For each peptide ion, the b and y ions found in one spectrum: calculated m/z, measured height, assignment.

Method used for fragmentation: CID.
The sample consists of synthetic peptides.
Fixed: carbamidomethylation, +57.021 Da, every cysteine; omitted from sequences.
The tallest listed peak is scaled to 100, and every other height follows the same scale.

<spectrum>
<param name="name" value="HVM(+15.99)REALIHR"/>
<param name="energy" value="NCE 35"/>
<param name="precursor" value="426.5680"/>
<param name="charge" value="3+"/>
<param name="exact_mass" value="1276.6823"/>
<Mz>175.119 237.135 270.639 312.178 335.160 369.716 370.679 384.170 483.763 521.285 538.346 552.293 570.819 609.383 966.519</Mz>
<rel_int>31 19 12 12 6 12 19 6 12 81 100 31 69 12 6</rel_int>
<ann>"y(1)" "b(2)" "b(4)^2+" "y(2)" "b(5)^2+" "y(6)^2+" "b(6)^2+" "b(3)" "b(8)^2+" "y(8)^2+" "y(4)" "b(9)^2+" "y(9)^2+" "y(5)" "b(8)"</ann>
</spectrum>

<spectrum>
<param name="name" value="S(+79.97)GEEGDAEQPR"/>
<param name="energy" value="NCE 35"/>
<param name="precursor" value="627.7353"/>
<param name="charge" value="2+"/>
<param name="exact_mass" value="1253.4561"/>
<Mz>225.027 272.172 300.659 354.070 386.683 400.230 451.204 483.112 515.725 529.273 540.134 544.236 600.310 655.161 715.337 726.198 772.358 855.240 901.401 983.299 1080.352</Mz>
<rel_int>9 100 2 29 2 65 4 11 10 31 14 7 59 21 21 13 38 26 48 67 3</rel_int>
<ann>"b(2)" "y(2)" "y(5)^2+" "b(3)" "y(7)^2+" "y(3)" "y(8)^2+" "b(4)" "y(9)^2+" "y(4)" "b(5)" "y(10)^2+" "y(5)" "b(6)" "y(6)" "b(7)" "y(7)" "b(8)" "y(8)" "b(9)" "b(10)"</ann>
</spectrum>

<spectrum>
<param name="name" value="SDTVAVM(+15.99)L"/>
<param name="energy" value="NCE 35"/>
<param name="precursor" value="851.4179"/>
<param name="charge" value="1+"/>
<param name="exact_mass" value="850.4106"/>
<Mz>279.137 378.206 403.182 449.243 474.219 548.311 573.288 649.359 720.323 764.386</Mz>
<rel_int>9 19 2 30 16 8 100 9 66 1</rel_int>
<ann>"y(2)" "y(3)" "b(4)" "y(4)" "b(5)" "y(5)" "b(6)" "y(6)" "b(7)" "y(7)"</ann>
</spectrum>

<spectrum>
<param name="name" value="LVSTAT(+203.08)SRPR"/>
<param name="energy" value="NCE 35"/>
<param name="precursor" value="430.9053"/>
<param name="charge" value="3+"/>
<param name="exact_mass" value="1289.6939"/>
<Mz>213.160 214.640 401.239 445.738 496.262 539.778 589.312</Mz>
<rel_int>9 1 2 2 3 100 3</rel_int>
<ann>"b(2)" "y(3)^2+" "b(4)" "y(6)^2+" "y(7)^2+" "y(8)^2+" "y(9)^2+"</ann>
</spectrum>

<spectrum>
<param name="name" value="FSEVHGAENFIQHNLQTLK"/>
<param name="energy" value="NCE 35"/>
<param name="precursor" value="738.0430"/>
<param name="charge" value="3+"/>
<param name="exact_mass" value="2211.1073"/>
<Mz>235.108 260.197 361.245 364.150 427.248 429.193 463.219 486.215 489.303 491.277 547.819 559.749 600.278 602.387 616.291 621.354 657.299 678.375 680.320 716.430 728.336 748.849 778.415 805.871 806.926 853.489 857.379 862.413 875.455 924.989 926.442 971.422 976.966 981.548 989.511 1033.027 1033.508 1094.632 1118.490 1231.574 1359.633</Mz>
<rel_int>2 1 4 6 6 1 5 2 2 3 5 7 15 10 3 6 4 11 6 25 31 4 9 9 79 27 6 7 100 20 11 6 9 21 12 7 16 4 11 7 4</rel_int>
<ann>"b(2)" "y(2)" "y(3)" "b(3)" "y(7)^2+" "b(8)^2+" "b(4)" "b(9)^2+" "y(4)" "y(8)^2+" "y(9)^2+" "b(10)^2+" "b(5)" "y(5)" "b(11)^2+" "y(10)^2+" "b(6)" "y(11)^2+" "b(12)^2+" "y(6)" "b(7)" "b(13)^2+" "y(13)^2+" "b(14)^2+" "y(14)^2+" "y(7)" "b(8)" "b(15)^2+" "y(15)^2+" "y(16)^2+" "b(16)^2+" "b(9)" "b(17)^2+" "y(8)" "y(17)^2+" "y(18)^2+" "b(18)^2+" "y(9)" "b(10)" "b(11)" "b(12)"</ann>
</spectrum>

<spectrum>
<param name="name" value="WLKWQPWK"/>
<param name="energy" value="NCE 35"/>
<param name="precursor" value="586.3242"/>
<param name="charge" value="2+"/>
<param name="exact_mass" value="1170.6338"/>
<Mz>300.171 333.192 372.695 420.232 428.266 430.245 436.742 493.285 513.271 558.303 614.345 742.404 744.383 839.456 872.478 985.562 1025.536</Mz>
<rel_int>17 4 1 2 14 50 44 10 6 26 13 25 79 3 100 12 17</rel_int>
<ann>"b(2)" "y(2)" "y(5)^2+" "b(6)^2+" "b(3)" "y(3)" "y(6)^2+" "y(7)^2+" "b(7)^2+" "y(4)" "b(4)" "b(5)" "y(5)" "b(6)" "y(6)" "y(7)" "b(7)"</ann>
</spectrum>

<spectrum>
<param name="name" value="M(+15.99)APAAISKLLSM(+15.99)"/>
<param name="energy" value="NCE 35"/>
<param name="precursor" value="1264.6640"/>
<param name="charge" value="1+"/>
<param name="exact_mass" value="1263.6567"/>
<Mz>458.207 571.291 607.348 658.323 694.380 786.418 807.464 878.502 899.502 949.539 1012.586 1046.591 1099.618 1117.629</Mz>
<rel_int>3 15 6 4 21 14 6 6 56 4 100 42 66 4</rel_int>
<ann>"b(5)" "b(6)" "y(5)" "b(7)" "y(6)" "b(8)" "y(7)" "y(8)" "b(9)" "y(9)" "b(10)" "y(10)" "b(11)" "y(11)"</ann>
</spectrum>

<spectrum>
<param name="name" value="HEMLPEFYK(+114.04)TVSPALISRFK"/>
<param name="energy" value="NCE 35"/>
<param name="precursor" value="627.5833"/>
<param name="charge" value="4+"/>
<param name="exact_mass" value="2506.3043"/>
<Mz>199.578 256.120 267.109 269.161 294.181 304.647 325.703 340.206 369.168 373.229 382.245 398.149 406.912 417.763 430.538 442.702 450.282 464.220 466.290 487.624 497.243 509.806 511.233 524.234 526.254 537.314 541.979 558.605 559.340 582.284 591.002 608.286 609.864 619.978 645.303 650.398 657.673 666.367 686.684 695.827 704.061 730.933 737.329 738.717 745.361 747.742 763.482 787.740 788.877 790.756 812.464 834.520 837.403 872.922 884.397 885.999 929.464 931.572 950.520 999.046 1018.604 1029.522 1047.460 1055.588</Mz>
<rel_int>2 1 8 2 1 2 5 2 4 1 10 7 2 2 2 5 5 1 22 20 4 23 47 4 3 33 82 3 33 11 100 31 91 1 6 28 4 48 4 5 12 86 51 36 4 9 17 4 8 8 27 8 3 13 38 31 11 4 4 12 3 1 16 1</rel_int>
<ann>"b(3)^2+" "b(4)^2+" "b(2)" "y(4)^2+" "y(2)" "b(5)^2+" "y(5)^2+" "y(9)^3+" "b(6)^2+" "y(10)^3+" "y(6)^2+" "b(3)" "y(11)^3+" "y(7)^2+" "b(9)^3+" "b(7)^2+" "y(3)" "b(10)^3+" "y(8)^2+" "y(12)^3+" "b(11)^3+" "y(9)^2+" "b(4)" "b(8)^2+" "b(12)^3+" "y(4)" "y(13)^3+" "b(13)^3+" "y(10)^2+" "b(14)^3+" "y(14)^3+" "b(5)" "y(11)^2+" "b(15)^3+" "b(9)^2+" "y(5)" "b(16)^3+" "y(16)^3+" "b(17)^3+" "b(10)^2+" "y(17)^3+" "y(12)^2+" "b(6)" "b(18)^3+" "b(11)^2+" "y(18)^3+" "y(6)" "b(19)^3+" "b(12)^2+" "y(19)^3+" "y(13)^2+" "y(7)" "b(13)^2+" "b(14)^2+" "b(7)" "y(14)^2+" "b(15)^2+" "y(8)" "y(15)^2+" "y(16)^2+" "y(9)" "b(17)^2+" "b(8)" "y(17)^2+"</ann>
</spectrum>

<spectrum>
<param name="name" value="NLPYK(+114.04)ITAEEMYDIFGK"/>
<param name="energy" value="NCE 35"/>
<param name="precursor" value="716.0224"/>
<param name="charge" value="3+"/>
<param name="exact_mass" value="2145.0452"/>
<Mz>228.134 232.647 351.203 371.692 437.212 464.287 472.764 488.250 501.734 566.255 572.803 579.314 601.774 637.325 652.297 702.845 730.388 742.377 784.377 829.908 841.890 843.472 873.417 898.432 911.440 944.520 959.966 971.966 1000.477 1002.460 1015.557 1016.508 1131.503 1144.600 1202.540</Mz>
<rel_int>9 1 6 2 1 4 1 2 2 1 3 8 5 9 11 5 2 15 6 2 5 3 10 6 5 4 100 12 4 6 1 1 4 1 2</rel_int>
<ann>"b(2)" "y(4)^2+" "y(3)" "y(6)^2+" "y(7)^2+" "y(4)" "b(7)^2+" "b(4)" "y(8)^2+" "y(9)^2+" "b(9)^2+" "y(5)" "y(10)^2+" "b(10)^2+" "y(11)^2+" "b(11)^2+" "b(5)" "y(6)" "b(12)^2+" "y(13)^2+" "b(13)^2+" "b(6)" "y(7)" "b(14)^2+" "y(14)^2+" "b(7)" "y(15)^2+" "b(15)^2+" "b(16)^2+" "y(8)" "b(8)" "y(16)^2+" "y(9)" "b(9)" "y(10)"</ann>
</spectrum>